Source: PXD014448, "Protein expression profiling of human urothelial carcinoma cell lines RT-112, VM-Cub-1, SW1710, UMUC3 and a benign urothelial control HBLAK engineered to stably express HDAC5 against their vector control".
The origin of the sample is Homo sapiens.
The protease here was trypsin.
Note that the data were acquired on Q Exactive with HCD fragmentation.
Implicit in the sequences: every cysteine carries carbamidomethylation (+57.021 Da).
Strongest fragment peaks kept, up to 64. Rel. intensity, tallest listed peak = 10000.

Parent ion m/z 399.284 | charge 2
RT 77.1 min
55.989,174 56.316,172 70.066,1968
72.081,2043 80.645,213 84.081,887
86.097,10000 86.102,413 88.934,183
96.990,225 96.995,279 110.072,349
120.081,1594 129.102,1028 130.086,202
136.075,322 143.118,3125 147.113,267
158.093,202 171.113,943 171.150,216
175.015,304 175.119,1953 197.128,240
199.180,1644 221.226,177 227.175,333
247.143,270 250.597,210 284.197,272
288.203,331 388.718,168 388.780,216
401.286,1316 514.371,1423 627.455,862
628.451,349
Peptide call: GLLLLLR
Probability correct: 20%
Other possibilities: GLLILLR (20%); GLILLIR (20%); GLILLLR (20%); none of these (20%)
Observed mass: 796.553 Da
Peak identities, assuming the first: imm. L/I = 86.10; a2 = 143.12; y1-NH3 = 158.09; b2 = 171.11; y1 = 175.12; int. LL-CO = 199.18; int. LL = 227.18; b3 = 284.20; y2 = 288.20; y3 = 401.29; y4 = 514.37; y5 = 627.46